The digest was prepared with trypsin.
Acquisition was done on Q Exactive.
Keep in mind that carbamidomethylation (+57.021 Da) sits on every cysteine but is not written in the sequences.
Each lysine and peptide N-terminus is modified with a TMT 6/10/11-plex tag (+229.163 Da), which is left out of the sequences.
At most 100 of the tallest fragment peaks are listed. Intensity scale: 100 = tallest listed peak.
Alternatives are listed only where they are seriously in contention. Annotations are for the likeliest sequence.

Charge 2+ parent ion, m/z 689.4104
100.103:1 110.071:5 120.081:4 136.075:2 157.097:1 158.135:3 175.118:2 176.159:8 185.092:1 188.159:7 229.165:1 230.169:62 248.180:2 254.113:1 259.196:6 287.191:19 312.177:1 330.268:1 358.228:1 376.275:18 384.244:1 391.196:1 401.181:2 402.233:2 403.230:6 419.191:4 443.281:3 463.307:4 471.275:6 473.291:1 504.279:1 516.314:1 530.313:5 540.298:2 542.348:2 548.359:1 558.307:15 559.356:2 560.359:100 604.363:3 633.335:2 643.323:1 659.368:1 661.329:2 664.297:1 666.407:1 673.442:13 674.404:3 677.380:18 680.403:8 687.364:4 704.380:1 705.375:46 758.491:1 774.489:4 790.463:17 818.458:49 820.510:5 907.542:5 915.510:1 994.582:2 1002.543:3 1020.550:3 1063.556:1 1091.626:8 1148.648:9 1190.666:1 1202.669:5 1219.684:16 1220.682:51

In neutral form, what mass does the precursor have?
Computed: 1376.806 Da. Method: (m/z − 1.00728) × 2.

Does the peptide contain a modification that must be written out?
No, none to report.

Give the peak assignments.
  560.359 y(3)
  230.169 tag ion
  818.458 b(6)
  705.375 b(5)
  287.191 b(1)
  376.275 y(1)
  677.380 a(5)
  790.463 a(6)
  558.307 b(4)
  673.442 y(4)
  680.403 p-H2O++
  1091.626 y(8)
  259.196 a(1)
  471.275 b(3)
  530.313 a(4)
  820.510 y(5)
  907.542 y(6)
  463.307 y(2)
  687.364 b(5)-H2O
  120.081 imm(F)
  419.191 internal-PSSF
  443.281 a(3)
  1002.543 b(8)
  540.298 b(4)-H2O
  542.348 y(3)-H2O
  994.582 y(7)
  384.244 b(2)
  185.092 internal-PS
  157.097 internal-PS-CO
  915.510 b(7)

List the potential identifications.
GPSSFIPSK - secure, 99%

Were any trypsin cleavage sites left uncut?
Missed cleavages: none.

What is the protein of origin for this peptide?
Sestrin (NEMVEDRAFT_v1g188161, A7SCG7), residues 102 to 110.